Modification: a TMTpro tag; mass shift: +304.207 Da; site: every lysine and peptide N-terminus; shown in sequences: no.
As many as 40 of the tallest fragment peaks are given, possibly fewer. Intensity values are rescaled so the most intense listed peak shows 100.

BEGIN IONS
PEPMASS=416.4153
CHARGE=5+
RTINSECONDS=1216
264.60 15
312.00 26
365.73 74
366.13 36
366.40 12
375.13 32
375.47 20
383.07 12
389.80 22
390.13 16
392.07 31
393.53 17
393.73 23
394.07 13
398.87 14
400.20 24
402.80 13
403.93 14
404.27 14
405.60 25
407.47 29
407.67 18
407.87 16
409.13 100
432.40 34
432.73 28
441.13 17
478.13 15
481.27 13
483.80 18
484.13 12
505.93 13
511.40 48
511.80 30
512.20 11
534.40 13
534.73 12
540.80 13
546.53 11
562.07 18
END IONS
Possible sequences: unknown
Observed mass: 2077.040 Da

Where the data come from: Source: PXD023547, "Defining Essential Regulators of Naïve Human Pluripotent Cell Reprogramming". The sample originates from Homo sapiens. Sample details: material: pluripotent stem cell chromatin; extract: anti-PCGF3+5 chromatin immunoprecipitation (RIME). The digest was prepared with trypsin. Fragmentation: CID; instrument: Orbitrap Fusion Lumos. Low-resolution MS/MS; allow 0.5 m/z on fragment masses.